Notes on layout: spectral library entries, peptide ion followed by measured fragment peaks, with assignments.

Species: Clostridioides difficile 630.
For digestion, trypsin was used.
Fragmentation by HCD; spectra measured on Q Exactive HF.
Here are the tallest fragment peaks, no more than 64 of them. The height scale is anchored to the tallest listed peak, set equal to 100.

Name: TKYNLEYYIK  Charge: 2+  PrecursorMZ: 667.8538
104.053(1)
120.081(2)
129.102(100) [y1-H2O]
130.086(8) [y1-NH3]
136.076(16) [imm. Y]
147.113(13) [y1]
155.081(1)
155.119(2)
173.092(10)
173.128(3)
175.120(7)
185.128(2)
200.139(3)
201.124(3)
212.140(4) [b2-H2O]
228.134(3)
229.100(4)
230.150(11) [b2]
239.115(1)
260.196(6) [y2]
277.163(3)
278.113(3)
289.162(4)
298.139(3)
305.987(3)
320.160(3)
328.133(3)
359.028(4)
391.198(3) [int. YNL]
393.215(5) [b3]
400.717(4)
423.257(5) [y3]
444.294(8)
445.196(1)
456.178(1) [int. EYY]
486.760(3)
502.231(3)
503.216(3)
520.240(5) [int. YNLE]
559.320(3)
569.251(1)
586.329(6) [y4]
598.266(4)
614.803(3)
615.309(4)
617.327(4) [y9^2]
639.404(10)
660.369(6)
683.304(4)
715.363(3) [y5]
720.309(3)
727.308(3)
731.403(3)
800.427(12)
828.448(4) [y6]
833.384(1)
856.347(7)
901.470(1)
912.443(1) [b7]
942.494(7) [y7]
969.439(7)
1098.485(6)
1105.556(21) [y8]
1226.562(3)
Posterior probability: 0.99

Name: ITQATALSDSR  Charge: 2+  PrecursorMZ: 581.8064
101.071(25) [imm. Q]
110.072(10)
119.082(17)
120.081(46)
129.103(30)
130.087(10)
136.076(12)
142.123(13)
147.112(17)
149.045(3)
158.093(4) [y1-NH3]
172.109(5) [int. QA-CO]
175.119(22) [y1]
181.062(3)
183.113(6)
185.164(3)
187.145(27) [a2]
195.076(5)
197.129(16) [b2-H2O]
200.103(10) [int. QA]
204.134(11)
215.139(14) [b2]
217.082(6)
226.119(4)
230.113(26) [int. TQ]
233.165(10)
262.152(100) [y2]
263.104(3)
284.124(5)
301.151(16) [int. TQA]
305.991(7)
309.156(3)
325.188(19) [b3-H2O]
337.150(4)
343.200(5) [b3]
351.204(14)
352.205(25)
353.208(25)
355.162(10)
450.718(4)
456.733(4)
460.951(25)
464.212(37) [y4]
465.737(20) [y9-H2O^2]
468.236(10)
473.230(4)
478.961(10)
545.243(10)
549.020(10)
550.232(13)
577.299(41) [y5]
602.754(13)
634.756(5)
648.331(50) [y6]
669.317(4)
676.284(10)
749.380(78) [y7]
802.403(11) [y8-H2O]
820.417(92) [y8]
930.455(10)
931.453(14) [y9-NH3]
948.476(48) [y9]
1049.531(19) [y10]
1050.521(5)
Posterior probability: 0.99

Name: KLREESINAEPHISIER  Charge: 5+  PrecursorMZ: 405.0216
102.056(47) [imm. E]
110.072(47) [imm. H]
113.071(5)
120.081(41)
129.102(62)
130.087(5)
136.076(29)
141.066(5)
147.113(15)
158.093(6) [y1-NH3]
166.062(20)
173.129(14) [int. SI-CO]
175.119(33) [y1]
197.165(40)
201.124(6) [int. SI]
207.124(17) [int. PH-CO]
211.243(8)
211.265(7)
223.156(18)
235.119(90) [int. PH]
242.187(5) [b2]
271.165(5)
274.118(5)
276.837(8)
282.206(6)
300.218(23)
304.163(20) [y2]
328.693(5) [b5^2]
348.204(6) [int. PHI]
358.208(6)
363.203(15) [b6-H2O^2]
363.696(6) [b6-NH3^2]
371.725(5)
372.207(39) [b6^2]
377.256(18)
377.714(61) [y6^2]
380.720(13)
382.707(5)
387.239(43)
387.288(16)
388.231(6)
396.728(13)
414.751(38)
417.241(13)
419.742(5) [b7-H2O^2]
426.241(90) [y7^2]
428.750(28) [b7^2]
477.272(5)
481.757(16) [y8-H2O^2]
485.769(15) [b8^2]
498.777(14)
504.279(79) [y4]
512.779(6) [b9-NH3^2]
521.289(15) [b9^2]
617.363(100) [y5]
646.379(7)
652.354(5)
708.366(5)
725.389(14) [b6-H2O]
726.379(6) [b6-NH3]
743.405(8) [b6]
754.423(23) [y6]
851.467(12) [y7]
856.486(5) [b7]
Posterior probability: 0.99

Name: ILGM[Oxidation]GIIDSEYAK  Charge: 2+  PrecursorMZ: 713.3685
110.609(2)
120.081(8)
124.040(22)
129.103(16) [y1-H2O]
130.064(2)
130.086(8) [y1-NH3]
136.076(13) [imm. Y]
141.066(4)
147.113(19) [y1]
171.113(3) [int. LG]
188.038(13)
199.181(100) [a2]
201.125(3) [y2-NH3]
205.065(21) [int. GM[Oxidation]]
218.150(19) [y2]
227.176(33) [b2]
248.141(7)
262.085(16) [int. GM[Oxidation]G]
284.197(30) [b3]
290.155(3)
305.971(3)
311.172(3)
318.148(19) [int. LGM[Oxidation]]
324.030(2)
326.666(2)
332.111(3) [int. DSE]
339.239(2)
341.146(10)
347.176(17)
373.278(2)
375.171(16) [int. LGM[Oxidation]G]
381.213(24) [y3]
396.264(3)
424.258(8) [b5-CH4SO]
431.233(5) [b4]
443.230(3)
454.230(15)
460.261(16) [a5]
488.252(15) [b5]
495.174(3) [int. DSEY]
510.258(5) [y4]
537.334(7)
556.321(3)
567.314(4)
568.287(5)
573.346(2)
597.288(42) [y5]
624.824(2)
679.296(3)
681.363(7)
736.309(3)
819.360(3)
825.399(91) [y7]
938.487(17) [y8]
995.505(74) [y9]
1078.548(7) [y10-CH4SO]
1078.776(2)
1117.553(3)
1135.562(51) [y11-CH4SO]
1142.541(5) [y10]
1182.582(2)
1199.568(44) [y11]
1248.642(4) [y12-CH4SO]
1312.660(5)
Posterior probability: 0.99